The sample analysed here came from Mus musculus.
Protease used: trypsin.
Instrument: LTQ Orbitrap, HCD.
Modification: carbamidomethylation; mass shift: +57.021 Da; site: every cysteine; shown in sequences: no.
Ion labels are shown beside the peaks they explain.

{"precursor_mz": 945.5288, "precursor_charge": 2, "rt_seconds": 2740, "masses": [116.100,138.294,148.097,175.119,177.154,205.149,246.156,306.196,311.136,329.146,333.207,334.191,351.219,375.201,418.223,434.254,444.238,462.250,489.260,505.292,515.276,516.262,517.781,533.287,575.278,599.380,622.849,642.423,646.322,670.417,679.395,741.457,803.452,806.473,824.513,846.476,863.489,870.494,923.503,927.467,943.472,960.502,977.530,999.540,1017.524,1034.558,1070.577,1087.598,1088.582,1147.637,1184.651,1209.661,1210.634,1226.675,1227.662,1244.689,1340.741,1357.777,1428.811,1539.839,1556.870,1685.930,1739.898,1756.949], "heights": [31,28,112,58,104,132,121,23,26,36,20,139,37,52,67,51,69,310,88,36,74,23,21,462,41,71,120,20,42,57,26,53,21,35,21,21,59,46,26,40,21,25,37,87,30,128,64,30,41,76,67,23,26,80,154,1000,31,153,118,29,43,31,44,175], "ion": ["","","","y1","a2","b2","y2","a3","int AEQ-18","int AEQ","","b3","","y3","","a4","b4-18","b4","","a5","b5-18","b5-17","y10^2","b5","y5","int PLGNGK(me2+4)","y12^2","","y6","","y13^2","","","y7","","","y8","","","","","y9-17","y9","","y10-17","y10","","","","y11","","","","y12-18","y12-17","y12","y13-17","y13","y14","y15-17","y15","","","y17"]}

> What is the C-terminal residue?
R, arginine.

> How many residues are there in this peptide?
18 residues.

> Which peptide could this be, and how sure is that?
(me2+4)-TAEQALPLGNGK(me2+4)AAEEAR, probability 90%

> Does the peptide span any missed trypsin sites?
Missed sites: 0.

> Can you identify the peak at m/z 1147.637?
At m/z 1147.637: y11, corresponding to the last 11 residues (LGNGKAAEEAR), charge 1+.